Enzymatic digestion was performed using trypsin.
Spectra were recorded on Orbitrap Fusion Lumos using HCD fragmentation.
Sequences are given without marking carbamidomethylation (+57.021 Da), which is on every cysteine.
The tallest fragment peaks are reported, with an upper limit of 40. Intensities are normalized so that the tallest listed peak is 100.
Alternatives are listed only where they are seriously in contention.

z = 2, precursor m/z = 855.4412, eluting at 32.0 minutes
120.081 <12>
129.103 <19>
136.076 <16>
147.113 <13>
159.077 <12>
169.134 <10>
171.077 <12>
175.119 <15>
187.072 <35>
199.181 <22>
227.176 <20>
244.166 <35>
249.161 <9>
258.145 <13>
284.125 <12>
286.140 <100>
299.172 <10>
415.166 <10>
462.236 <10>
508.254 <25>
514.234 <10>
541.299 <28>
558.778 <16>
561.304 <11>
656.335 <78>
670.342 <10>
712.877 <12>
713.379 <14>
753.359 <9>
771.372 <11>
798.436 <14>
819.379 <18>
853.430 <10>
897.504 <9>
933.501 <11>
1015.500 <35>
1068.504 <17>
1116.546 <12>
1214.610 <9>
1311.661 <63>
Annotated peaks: 129.103: y1-H2O | 147.113: y1 | 159.077: a2 | 187.072: b2 | 244.166: y2 | 258.145: a3 | 284.125: internal PGE | 286.140: b3 | 415.166: internal PGEM | 514.234: internal PGEMV | 541.299: y5 | 656.335: y12++ | 670.342: y6 | 712.877: y13++ | 713.379: y13++ iso1 | 798.436: y7 | 897.504: y8 | 1214.610: y11 | 1311.661: y12
Best hit: GEVLPGEMVKEPEAPK
Conf.: 0.99
Elemental formula: C75H124N18O25S | Calculated mass: 1708.8706 Da | Mass error: -1.6 ppm | Precursor neutral mass: 1708.868 Da